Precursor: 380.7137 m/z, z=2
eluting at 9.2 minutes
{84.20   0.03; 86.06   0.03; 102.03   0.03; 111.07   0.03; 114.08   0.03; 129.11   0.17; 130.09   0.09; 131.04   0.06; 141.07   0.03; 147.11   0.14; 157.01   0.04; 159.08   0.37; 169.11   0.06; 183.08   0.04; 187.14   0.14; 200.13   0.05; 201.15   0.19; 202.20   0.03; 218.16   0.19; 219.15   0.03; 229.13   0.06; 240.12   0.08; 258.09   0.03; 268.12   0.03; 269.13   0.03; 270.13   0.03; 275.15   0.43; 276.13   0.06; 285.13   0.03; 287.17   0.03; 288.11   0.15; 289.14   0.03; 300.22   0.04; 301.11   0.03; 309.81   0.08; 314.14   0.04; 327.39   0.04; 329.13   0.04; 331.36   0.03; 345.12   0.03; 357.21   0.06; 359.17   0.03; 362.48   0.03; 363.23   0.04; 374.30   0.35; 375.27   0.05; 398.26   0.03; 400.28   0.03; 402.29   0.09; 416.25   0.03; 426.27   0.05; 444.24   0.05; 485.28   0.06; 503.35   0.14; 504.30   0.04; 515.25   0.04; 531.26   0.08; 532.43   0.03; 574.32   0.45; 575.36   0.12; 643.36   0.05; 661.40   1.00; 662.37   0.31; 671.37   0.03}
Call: VSAEVGAK
How sure: 99%
Not ruled out: none
Modifications: none
Formula: C32H57N9O12
Monoisotopic mass: 759.4127 Da
Intensity explained: 71%
Backbone bonds with an ion: 7 of 7
Source protein: serine-type D-Ala-D-Ala carboxypeptidase (Ccel_1370, B8I1C6)
Protein positions: 141-148
Protein's organism: Ruminiclostridium cellulolyticum
Precursor neutral mass: 759.413 Da
Stretches of unproven order: none
Fragment annotation:
{84.20   0.03 [none]; 86.06   0.03 [none]; 102.03   0.03 [none]; 111.07   0.03 [none]; 114.08   0.03 [none]; 129.11   0.17 [y1-H2O]; 130.09   0.09 [none]; 131.04   0.06 [none]; 141.07   0.03 [none]; 147.11   0.14 [y1]; 157.01   0.04 [none]; 159.08   0.37 [a2]; 169.11   0.06 [b2-H2O]; 183.08   0.04 [none]; 187.14   0.14 [b2]; 200.13   0.05 [y2-H2O]; 201.15   0.19 [y2-NH3]; 202.20   0.03 [none]; 218.16   0.19 [y2]; 219.15   0.03 [none]; 229.13   0.06 [none]; 240.12   0.08 [b3-H2O]; 258.09   0.03 [none]; 268.12   0.03 [none]; 269.13   0.03 [none]; 270.13   0.03 [none]; 275.15   0.43 [y3]; 276.13   0.06 [none]; 285.13   0.03 [none]; 287.17   0.03 [none]; 288.11   0.15 [none]; 289.14   0.03 [none]; 300.22   0.04 [none]; 301.11   0.03 [none]; 309.81   0.08 [none]; 314.14   0.04 [none]; 327.39   0.04 [none]; 329.13   0.04 [none]; 331.36   0.03 [none]; 345.12   0.03 [none]; 357.21   0.06 [y4-NH3]; 359.17   0.03 [none]; 362.48   0.03 [none]; 363.23   0.04 [none]; 374.30   0.35 [y4]; 375.27   0.05 [y4 13C]; 398.26   0.03 [none]; 400.28   0.03 [none]; 402.29   0.09 [none]; 416.25   0.03 [none]; 426.27   0.05 [none]; 444.24   0.05 [none]; 485.28   0.06 [y5-H2O]; 503.35   0.14 [y5]; 504.30   0.04 [y5 13C]; 515.25   0.04 [none]; 531.26   0.08 [none]; 532.43   0.03 [none]; 574.32   0.45 [y6]; 575.36   0.12 [y6 13C]; 643.36   0.05 [y7-H2O]; 661.40   1.00 [y7]; 662.37   0.31 [y7 13C]; 671.37   0.03 [none]}

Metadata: Recorded for this sample: organism: Ruminiclostridium cellulolyticum + Desulfovibrio vulgaris + Methanospirillum hungatei + Methanosaeta concilii; strain: H10 + Hildenborough + JF-1 + GP6; material: cells (quad-culture cell pellet); medium: modified VM medium with 10 g/L cellulose. The protease here was trypsin. Instrument: LTQ Orbitrap Elite (fragmentation by HCD). Fragments were measured at unit resolution, so match them within 0.5 m/z.